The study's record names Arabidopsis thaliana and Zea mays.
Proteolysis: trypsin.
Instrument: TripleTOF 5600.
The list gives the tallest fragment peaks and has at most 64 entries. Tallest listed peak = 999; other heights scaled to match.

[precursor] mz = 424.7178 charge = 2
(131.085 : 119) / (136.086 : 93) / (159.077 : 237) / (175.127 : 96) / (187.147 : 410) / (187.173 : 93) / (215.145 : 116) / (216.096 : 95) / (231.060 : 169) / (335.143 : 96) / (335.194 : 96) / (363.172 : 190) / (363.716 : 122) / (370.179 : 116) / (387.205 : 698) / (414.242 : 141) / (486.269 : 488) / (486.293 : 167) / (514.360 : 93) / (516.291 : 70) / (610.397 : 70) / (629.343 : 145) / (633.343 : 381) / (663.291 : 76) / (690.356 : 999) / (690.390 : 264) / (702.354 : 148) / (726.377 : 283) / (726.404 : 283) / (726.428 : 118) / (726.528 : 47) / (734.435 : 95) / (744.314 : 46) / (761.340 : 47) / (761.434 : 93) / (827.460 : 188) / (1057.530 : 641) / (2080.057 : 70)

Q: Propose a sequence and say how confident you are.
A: SAGFVPDR
Estimated probability: 99%
Other contenders: none

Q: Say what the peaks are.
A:
* 131.085 = a2
* 159.077 = b2
* 216.096 = b3
* 363.172 = b4
* 370.179 = y3-NH3
* 387.205 = y3
* 486.269 = y4
* 633.343 = y5
* 690.356 = y6